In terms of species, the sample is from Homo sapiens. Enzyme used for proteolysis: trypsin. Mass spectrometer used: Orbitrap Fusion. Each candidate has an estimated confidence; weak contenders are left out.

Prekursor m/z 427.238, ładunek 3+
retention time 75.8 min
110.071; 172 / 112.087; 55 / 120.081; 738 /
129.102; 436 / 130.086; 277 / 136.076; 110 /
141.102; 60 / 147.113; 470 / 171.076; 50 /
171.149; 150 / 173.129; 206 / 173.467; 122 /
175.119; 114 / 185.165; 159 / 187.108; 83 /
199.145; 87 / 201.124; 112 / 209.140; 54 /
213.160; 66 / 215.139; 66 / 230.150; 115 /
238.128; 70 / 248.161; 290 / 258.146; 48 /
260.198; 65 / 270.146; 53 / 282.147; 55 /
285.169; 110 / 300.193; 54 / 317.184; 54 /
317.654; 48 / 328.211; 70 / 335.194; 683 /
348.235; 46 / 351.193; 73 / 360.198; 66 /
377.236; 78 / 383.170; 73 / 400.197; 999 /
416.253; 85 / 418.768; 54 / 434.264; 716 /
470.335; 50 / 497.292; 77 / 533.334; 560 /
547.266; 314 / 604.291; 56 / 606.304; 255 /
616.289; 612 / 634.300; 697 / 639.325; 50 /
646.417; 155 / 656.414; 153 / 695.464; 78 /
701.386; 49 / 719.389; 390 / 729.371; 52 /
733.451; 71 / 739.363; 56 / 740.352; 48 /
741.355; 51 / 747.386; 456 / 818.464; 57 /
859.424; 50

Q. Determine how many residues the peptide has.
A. Its length is 11 residues.

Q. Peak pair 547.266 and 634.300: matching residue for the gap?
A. A residue mass of 87.032, that of serine (S), matches the observed gap of 87.034.

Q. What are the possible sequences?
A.
- RQDFSLVVSTK (confidence 0.99)

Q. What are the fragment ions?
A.
400.197 → b3
120.081 → imm F
434.264 → y4
634.300 → b5
335.194 → y3
616.289 → b5-H2O
533.334 → y5
147.113 → y1
747.386 → b6
129.102 → y1-H2O
719.389 → a6
547.266 → b4
248.161 → y2
130.086 → y1-NH3
606.304 → a5
173.129 → SL-CO internal
185.165 → LV-CO internal
646.417 → y6
171.149 → VV-CO internal
230.150 → y2-H2O
201.124 → SL internal
285.169 → b2
199.145 → VV internal
416.253 → y4-H2O
187.108 → VS internal
383.170 → b3-NH3
733.451 → y7
213.160 → LV internal
112.087 → imm R-NH3
317.184 → y3-H2O
300.193 → SLV internal
729.371 → b6-H2O
317.654 → b5++

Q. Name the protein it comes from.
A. Vang-like protein 2 (VANGL2, Q9ULK5), residues 482 to 492.